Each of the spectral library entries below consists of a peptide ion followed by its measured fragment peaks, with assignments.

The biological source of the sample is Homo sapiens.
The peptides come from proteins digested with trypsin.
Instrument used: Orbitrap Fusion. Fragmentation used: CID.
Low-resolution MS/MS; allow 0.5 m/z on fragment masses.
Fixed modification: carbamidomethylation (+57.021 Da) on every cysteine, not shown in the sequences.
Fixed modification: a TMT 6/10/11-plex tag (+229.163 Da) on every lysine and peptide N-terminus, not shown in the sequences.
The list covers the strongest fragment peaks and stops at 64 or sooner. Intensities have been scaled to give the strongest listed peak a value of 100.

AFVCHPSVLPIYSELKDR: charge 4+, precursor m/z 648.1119
ion at 266.2, 2
ion at 284.2, 3
ion at 369.3, 2
ion at 377.3, 5
ion at 380.7, 2
ion at 397.3, 2
ion at 408.8, 6
ion at 409.6, 2
ion at 422.8, 13 <b_5^2+>
ion at 423.9, 2
ion at 448.4, 2 <b_2>
ion at 506.0, 3
ion at 514.9, 3 <b_7^2+>
ion at 547.4, 6 <b_3>
ion at 555.4, 7
ion at 564.5, 5 <b_8^2+>
ion at 576.9, 2
ion at 582.9, 37 <y_13^3+>
ion at 583.8, 3
ion at 606.8, 2
ion at 611.8, 1
ion at 616.4, 5
ion at 621.0, 13 <b_9^2+>
ion at 622.3, 6
ion at 623.2, 2
ion at 625.4, 2
ion at 627.4, 2
ion at 628.4, 4
ion at 675.6, 47 <y_9^2+>
ion at 676.6, 10
ion at 679.5, 2 <a_4>
ion at 707.5, 28 <b_4>
ion at 708.4, 7 <b_4 isotope>
ion at 709.4, 3
ion at 725.7, 1
ion at 732.2, 18 <y_10^2+>
ion at 733.0, 2
ion at 753.5, 2
ion at 781.7, 18 <y_11^2+>
ion at 782.5, 2
ion at 800.1, 6
ion at 806.0, 21 <b_17^3+>
ion at 806.8, 7
ion at 808.1, 2
ion at 811.8, 7
ion at 812.7, 2
ion at 816.4, 7
ion at 817.4, 1
ion at 825.2, 23 <y_12^2+>
ion at 826.1, 5
ion at 830.1, 8
ion at 844.5, 29 <b_5>
ion at 845.5, 9 <b_5 isotope>
ion at 846.5, 2
ion at 864.7, 12 <y_13-H2O^2+>
ion at 865.6, 3
ion at 873.7, 100 <y_13^2+>
ion at 874.7, 23
ion at 915.8, 2
ion at 942.1, 2
ion at 1175.7, 2
ion at 1176.7, 2
ion at 1349.9, 2 <y_9>
ion at 1572.0, 2
Est. probability: 0.99

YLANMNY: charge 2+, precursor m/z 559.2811
ion at 182.1, 6 <y_1>
ion at 246.1, 7
ion at 262.0, 3
ion at 279.1, 5 <y_2-NH3>
ion at 296.1, 22 <y_2>
ion at 297.1, 4
ion at 376.3, 8
ion at 393.3, 9 <b_1>
ion at 394.1, 3 <b_1 isotope>
ion at 410.2, 8 <y_3-NH3>
ion at 411.8, 33
ion at 427.2, 7 <y_3>
ion at 434.4, 16
ion at 435.3, 9
ion at 451.5, 4
ion at 454.6, 3
ion at 460.2, 15
ion at 460.9, 15
ion at 469.0, 62
ion at 469.8, 17
ion at 480.5, 3
ion at 491.3, 11
ion at 492.3, 4
ion at 506.4, 9 <b_2>
ion at 507.3, 5
ion at 514.7, 6
ion at 516.8, 8
ion at 517.5, 3
ion at 524.2, 4 <y_4-NH3>
ion at 526.9, 5
ion at 528.0, 34
ion at 528.8, 6
ion at 530.3, 4
ion at 531.4, 4
ion at 533.5, 4
ion at 536.2, 6
ion at 537.0, 46
ion at 537.9, 3
ion at 541.4, 13 <y_4>
ion at 542.5, 30
ion at 544.0, 4
ion at 547.5, 6
ion at 550.6, 100 <precursor-H2O^2+>
ion at 551.3, 41
ion at 577.4, 15 <b_3>
ion at 578.4, 9
ion at 592.6, 3
ion at 593.5, 20
ion at 594.4, 5
ion at 600.5, 3
ion at 604.4, 22
ion at 605.4, 6
ion at 612.3, 3 <y_5>
ion at 643.5, 3
ion at 651.1, 6
ion at 691.5, 55 <b_4>
ion at 692.4, 26 <b_4 isotope>
ion at 822.5, 57 <b_5>
ion at 823.4, 25 <b_5 isotope>
ion at 919.5, 3 <b_6-NH3>
ion at 920.4, 5
ion at 936.5, 28 <b_6>
ion at 937.5, 63
ion at 938.5, 35
Est. probability: 0.99